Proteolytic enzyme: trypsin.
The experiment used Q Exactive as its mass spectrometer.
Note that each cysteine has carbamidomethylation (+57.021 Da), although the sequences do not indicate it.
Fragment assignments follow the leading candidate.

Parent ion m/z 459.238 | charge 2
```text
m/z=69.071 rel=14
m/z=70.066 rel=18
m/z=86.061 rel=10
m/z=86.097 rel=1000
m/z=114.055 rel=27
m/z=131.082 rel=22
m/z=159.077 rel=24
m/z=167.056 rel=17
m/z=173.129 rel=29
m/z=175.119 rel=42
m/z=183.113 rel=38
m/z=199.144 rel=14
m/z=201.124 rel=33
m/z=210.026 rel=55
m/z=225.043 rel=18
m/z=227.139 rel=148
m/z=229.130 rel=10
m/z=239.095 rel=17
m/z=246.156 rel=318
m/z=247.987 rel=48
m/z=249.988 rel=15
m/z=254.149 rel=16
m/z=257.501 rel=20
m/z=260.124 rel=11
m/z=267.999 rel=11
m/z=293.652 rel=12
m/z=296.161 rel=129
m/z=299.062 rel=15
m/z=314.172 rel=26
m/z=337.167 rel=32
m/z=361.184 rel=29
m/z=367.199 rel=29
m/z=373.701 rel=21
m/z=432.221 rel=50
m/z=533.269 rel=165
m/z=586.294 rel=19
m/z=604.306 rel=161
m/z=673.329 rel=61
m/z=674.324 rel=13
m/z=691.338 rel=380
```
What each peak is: 86.097 -> imm L/I | 691.338 -> y7 | 246.156 -> y2 | 533.269 -> y5 | 604.306 -> y6 | 227.139 -> b2 | 296.161 -> b3-H2O | 673.329 -> y7-H2O | 432.221 -> y4 | 175.119 -> y1 | 183.113 -> int IS-H2O | 201.124 -> int IS | 337.167 -> y7-H2O++ | 361.184 -> y3 | 173.129 -> int IS-CO | 367.199 -> b4-H2O | 114.055 -> b1 | 314.172 -> b3 | 159.077 -> int SA | 131.082 -> int SA-CO | 586.294 -> y6-H2O | 199.144 -> a2 | 293.652 -> y6-H2O++ | 260.124 -> int SAT | 86.061 -> a1 | 229.130 -> y2-NH3
Call: [+42.0106]-AISATADAR, probability 99%
Modifications: acetylation on the N-terminus
Theoretical neutral mass: 916.4614 Da
Matched intensity: 90%
Bonds covered: 8 of 8
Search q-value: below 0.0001